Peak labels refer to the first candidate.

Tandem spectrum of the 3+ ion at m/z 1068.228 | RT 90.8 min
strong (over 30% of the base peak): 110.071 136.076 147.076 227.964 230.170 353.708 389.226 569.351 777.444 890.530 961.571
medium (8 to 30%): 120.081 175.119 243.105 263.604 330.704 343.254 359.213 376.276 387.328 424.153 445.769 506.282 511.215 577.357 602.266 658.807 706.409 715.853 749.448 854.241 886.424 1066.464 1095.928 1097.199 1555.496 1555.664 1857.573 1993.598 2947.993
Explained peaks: y(1) +Q = 147.076 | b(1) +(tmt)-L = 343.254 | b(3) +PE = 569.351 | b(4) +H = 706.409 | b(4)^2 = 353.708 | b(5) +A = 777.444 | b(5)^2 = 389.226 | b(6) +L = 890.530 | b(6)^2 = 445.769 | b(7) +A = 961.571 | a(5) = 749.448 | internal PPSGGD = 511.215 | Imm-H = 110.071 | Imm-F = 120.081 | Imm-Y = 136.076 | intact tag = 230.170
Top hit: (tmt)-LPEHALAPPSGGDEETPVHIIGLFYSVQ
Confidence in the match: strong
Modifications: a TMT 6/10/11-plex tag on the N-terminus
Molecular formula: C144[13C]4H225N34[15N]O44
Monoisotopic mass: 3201.6549 Da
Explained intensity: 64%
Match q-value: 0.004
From protein: IGF-II mRNA-binding protein, isoform L (Imp, M9NF14)
Residues: 489-516
Organism: Drosophila melanogaster
Neutral mass: 3201.662 Da
Order taken from the database: P2-E3, P8-V27

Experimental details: The analysed material came from Drosophila melanogaster. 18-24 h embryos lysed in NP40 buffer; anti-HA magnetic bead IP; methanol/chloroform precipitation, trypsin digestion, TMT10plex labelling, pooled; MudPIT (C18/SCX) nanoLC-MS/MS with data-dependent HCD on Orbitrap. Protease for the digest: trypsin. The peptide ions were fragmented by HCD; the mass spectrometer was Orbitrap Fusion.